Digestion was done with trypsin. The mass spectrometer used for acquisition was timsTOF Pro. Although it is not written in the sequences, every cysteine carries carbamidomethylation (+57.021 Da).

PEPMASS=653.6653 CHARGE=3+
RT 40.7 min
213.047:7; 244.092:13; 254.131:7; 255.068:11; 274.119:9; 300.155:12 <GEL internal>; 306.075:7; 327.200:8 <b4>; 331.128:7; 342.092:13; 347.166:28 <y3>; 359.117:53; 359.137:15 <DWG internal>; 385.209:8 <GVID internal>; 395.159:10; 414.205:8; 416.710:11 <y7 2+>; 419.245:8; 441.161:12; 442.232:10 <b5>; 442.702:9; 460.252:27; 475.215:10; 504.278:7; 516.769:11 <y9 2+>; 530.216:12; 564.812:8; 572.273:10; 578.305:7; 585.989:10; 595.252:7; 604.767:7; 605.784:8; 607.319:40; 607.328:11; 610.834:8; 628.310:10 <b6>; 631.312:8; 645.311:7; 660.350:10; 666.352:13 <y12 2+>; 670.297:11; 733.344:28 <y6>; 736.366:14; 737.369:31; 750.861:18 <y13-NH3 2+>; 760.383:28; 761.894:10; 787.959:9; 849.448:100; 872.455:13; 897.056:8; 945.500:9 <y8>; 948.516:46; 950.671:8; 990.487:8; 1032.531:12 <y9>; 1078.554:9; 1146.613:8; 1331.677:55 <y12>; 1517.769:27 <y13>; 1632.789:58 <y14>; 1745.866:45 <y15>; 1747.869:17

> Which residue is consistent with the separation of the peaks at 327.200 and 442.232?
The spacing comes out at 115.032. That corresponds to aspartate (D), residue mass 115.027.

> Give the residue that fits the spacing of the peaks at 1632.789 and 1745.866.
The two peaks differ by 113.077; this matches leucine or isoleucine (L/I), residue mass 113.084.

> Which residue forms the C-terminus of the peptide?
Arginine, i.e. R.

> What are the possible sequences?
GGVIDWGELSLVEEKGDR
Confidence: firm, 99%
Probable co-eluting peptide: DNEVLEFIGDR [z=2] - b3 (359.117); y4 (460.252); y5 (607.319); y6 (736.366); y7 (849.448); y8 (948.516)